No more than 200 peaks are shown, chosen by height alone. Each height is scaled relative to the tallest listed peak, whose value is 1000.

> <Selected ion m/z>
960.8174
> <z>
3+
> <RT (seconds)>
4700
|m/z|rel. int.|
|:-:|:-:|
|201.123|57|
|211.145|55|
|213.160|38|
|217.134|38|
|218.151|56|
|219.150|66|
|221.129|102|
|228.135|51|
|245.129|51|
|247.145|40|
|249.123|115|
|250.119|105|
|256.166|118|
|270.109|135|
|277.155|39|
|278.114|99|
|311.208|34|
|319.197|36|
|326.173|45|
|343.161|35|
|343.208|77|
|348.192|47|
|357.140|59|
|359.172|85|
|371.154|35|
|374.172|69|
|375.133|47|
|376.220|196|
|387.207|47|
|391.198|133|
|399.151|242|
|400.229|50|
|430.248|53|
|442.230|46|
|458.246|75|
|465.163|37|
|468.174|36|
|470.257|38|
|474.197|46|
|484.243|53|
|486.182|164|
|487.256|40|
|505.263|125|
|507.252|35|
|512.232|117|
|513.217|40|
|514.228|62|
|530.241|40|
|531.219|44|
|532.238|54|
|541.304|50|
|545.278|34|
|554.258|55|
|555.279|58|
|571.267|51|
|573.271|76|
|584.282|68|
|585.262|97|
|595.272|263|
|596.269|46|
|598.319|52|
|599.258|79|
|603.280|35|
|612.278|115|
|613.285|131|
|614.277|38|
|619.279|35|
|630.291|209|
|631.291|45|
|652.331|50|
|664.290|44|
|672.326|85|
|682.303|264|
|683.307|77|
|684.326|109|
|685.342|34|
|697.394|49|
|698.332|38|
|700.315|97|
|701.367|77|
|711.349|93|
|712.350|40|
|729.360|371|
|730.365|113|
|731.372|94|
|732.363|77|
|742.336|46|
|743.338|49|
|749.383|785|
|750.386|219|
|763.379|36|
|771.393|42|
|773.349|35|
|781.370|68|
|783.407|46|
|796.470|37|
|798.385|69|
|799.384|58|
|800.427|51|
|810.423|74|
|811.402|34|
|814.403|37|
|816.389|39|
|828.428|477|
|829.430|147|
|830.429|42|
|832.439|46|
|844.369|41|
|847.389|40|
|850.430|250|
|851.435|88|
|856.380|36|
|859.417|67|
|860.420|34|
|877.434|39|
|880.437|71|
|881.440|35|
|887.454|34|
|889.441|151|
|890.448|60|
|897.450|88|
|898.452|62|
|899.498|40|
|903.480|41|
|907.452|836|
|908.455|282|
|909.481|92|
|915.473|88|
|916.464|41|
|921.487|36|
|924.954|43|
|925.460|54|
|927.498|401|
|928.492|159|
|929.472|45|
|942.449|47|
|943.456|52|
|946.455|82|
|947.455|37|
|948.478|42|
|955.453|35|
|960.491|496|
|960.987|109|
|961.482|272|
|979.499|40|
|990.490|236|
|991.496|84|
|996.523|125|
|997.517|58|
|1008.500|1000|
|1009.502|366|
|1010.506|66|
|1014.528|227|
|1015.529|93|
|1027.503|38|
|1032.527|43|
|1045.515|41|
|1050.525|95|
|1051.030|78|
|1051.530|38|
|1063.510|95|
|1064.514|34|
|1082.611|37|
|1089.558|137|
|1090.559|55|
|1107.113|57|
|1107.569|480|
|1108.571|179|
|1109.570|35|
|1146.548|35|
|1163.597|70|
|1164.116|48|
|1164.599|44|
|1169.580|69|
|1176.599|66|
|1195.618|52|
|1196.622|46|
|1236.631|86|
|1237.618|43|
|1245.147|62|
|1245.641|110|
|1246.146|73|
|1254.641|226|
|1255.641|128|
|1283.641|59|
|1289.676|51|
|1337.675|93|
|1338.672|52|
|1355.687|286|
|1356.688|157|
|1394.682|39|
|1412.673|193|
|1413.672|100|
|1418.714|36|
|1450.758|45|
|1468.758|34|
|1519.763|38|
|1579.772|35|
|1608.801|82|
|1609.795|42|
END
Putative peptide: VGVMAGDVVVSPGDEITFVTGTPFEGTAK 99%
Modified residues: none
Molecular formula: C128H202N30O43S
Calculated monoisotopic mass: 2879.4263 Da
Precursor mass error: +1.4 ppm
Bond coverage: 22 of 28
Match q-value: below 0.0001
Order taken from the database: V1-V3, G6-D7, P12-D14, A28-K29
Peak identities:
y10: 1008.500
y9: 907.452
y7: 749.383
y11: 1107.569
b9: 828.428
b10: 927.498
b8: 729.360
y10+i: 1009.502
y13: 1355.687
y9+i: 908.455
y8: 850.430
int. PGDE: 399.151
y10-H2O: 990.490
b11: 1014.528
y12: 1254.641
y7+i: 750.386
b7: 630.291
y4: 376.220
b15: 1412.673
y11+i: 1108.571
y13+i: 1356.688
y9-H2O: 889.441
b9+i: 829.430
y11-H2O: 1089.558
int. PGD: 270.109
int. PGDEIT: 613.285
a14: 1255.641
y5: 505.263
b11-H2O: 996.523
b3: 256.166
b7-H2O: 612.278
int. TF: 249.123
b8+i: 730.365
int. TF-CO: 221.129
b15+i: 1413.672
b8+2i: 731.372
b8-H2O: 711.349
y13-H2O: 1337.675
b11+i: 1015.529
b10-H2O: 909.481
y8+i: 851.435
y12-H2O: 1236.631
y10-H2O+i: 991.496
b17-H2O: 1608.801
a8: 701.367
y7-NH3: 732.363
b5: 458.246
b9-H2O: 810.423
int. PFE: 374.172
y10+2i: 1010.506
int. FV-CO: 219.150
y9-H2O+i: 890.448
b14: 1283.641
int. SPGD: 357.140
b11-H2O+i: 997.517
y2-NH3: 201.123
y2: 218.151
y11-H2O+i: 1090.559
int. PFEGT: 532.238
y18-H2O(2+)+i: 925.460
a5: 430.248
y13-H2O+i: 1338.672
int. PF: 245.129
y6: 652.331
b4: 387.207
int. MAGD: 375.133
int. TFV: 348.192
b7+i: 631.291
y14-H2O: 1450.758
y18-H2O(2+): 924.954
y12-NH3: 1237.618
b17-H2O+i: 1609.795
b9+2i: 830.429
y5-H2O: 487.256
a10: 899.498
int. FV: 247.145
b8-H2O+i: 712.350
int. PF-CO: 217.134
y3: 319.197
int. PFEGTA: 603.280
int. AGDV: 343.161
y11+2i: 1109.570
y11-H2O(2+): 545.278
y14: 1468.758

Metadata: Sample from Maribacter sp. MAR_2009_72. Recorded for this sample: strain: MAR_2009_72 (DSM 29384); material: cells; medium: HaHa_100V with 0.3 g/L casamino acids; treatment: galactose; dose: 2 g/L; time: harvest at OD600 0.25. Protein cleavage by trypsin. Mass spectrometer Q Exactive HF, fragmentation HCD.